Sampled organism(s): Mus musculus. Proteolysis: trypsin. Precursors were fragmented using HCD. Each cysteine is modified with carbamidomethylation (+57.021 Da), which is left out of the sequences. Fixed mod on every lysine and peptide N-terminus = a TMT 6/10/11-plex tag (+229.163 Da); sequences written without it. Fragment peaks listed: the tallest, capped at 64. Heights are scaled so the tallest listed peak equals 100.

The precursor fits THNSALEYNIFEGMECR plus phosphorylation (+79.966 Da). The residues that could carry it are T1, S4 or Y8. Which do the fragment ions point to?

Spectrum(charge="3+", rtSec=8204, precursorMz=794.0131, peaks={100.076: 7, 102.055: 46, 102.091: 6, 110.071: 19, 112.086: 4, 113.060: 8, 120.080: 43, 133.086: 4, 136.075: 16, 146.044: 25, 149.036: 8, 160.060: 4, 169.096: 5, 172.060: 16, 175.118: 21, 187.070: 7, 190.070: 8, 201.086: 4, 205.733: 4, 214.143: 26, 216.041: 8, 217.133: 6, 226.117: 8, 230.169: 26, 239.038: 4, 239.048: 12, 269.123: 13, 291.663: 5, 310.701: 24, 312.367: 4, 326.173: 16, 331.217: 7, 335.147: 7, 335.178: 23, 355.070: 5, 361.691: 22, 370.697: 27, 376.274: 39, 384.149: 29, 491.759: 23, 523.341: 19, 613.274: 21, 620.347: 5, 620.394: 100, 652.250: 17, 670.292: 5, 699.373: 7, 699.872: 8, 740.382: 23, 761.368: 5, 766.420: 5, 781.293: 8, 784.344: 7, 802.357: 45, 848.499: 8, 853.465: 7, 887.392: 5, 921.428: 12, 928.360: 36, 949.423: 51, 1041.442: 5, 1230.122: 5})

The modification must be on Y8, not on S4, to fit b4++ at 335.178, b5++ at 370.697 and b7++ at 491.759. Y8 fits b4++ at 335.178, b5++ at 370.697 and b7++ at 491.759; the alternative, T1, fails to. With the modification at Y8, the peptide reads THNSALEY(ph)NIFEGMECR.

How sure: near certain
Peak labels: 175.118 is y1; 335.147 is y2; 652.250 is y5; 781.293 is y6; 928.360 is y7; 1041.442 is y8; 331.217 is b1; 291.663 is b3++; 335.178 is b4++; 740.382 is b5; 370.697 is b5++; 853.465 is b6; 491.759 is b7++; 613.274 is b8++; 670.292 is b9++; 326.173 is b4-H2O++; 361.691 is b5-H2O++; 102.055 is imm. E; 110.071 is imm. H; 112.086 is imm. R-NH3; 120.080 is imm. F; 136.075 is imm. Y; 216.041 is imm. Y(ph); 230.169 is cleaved tag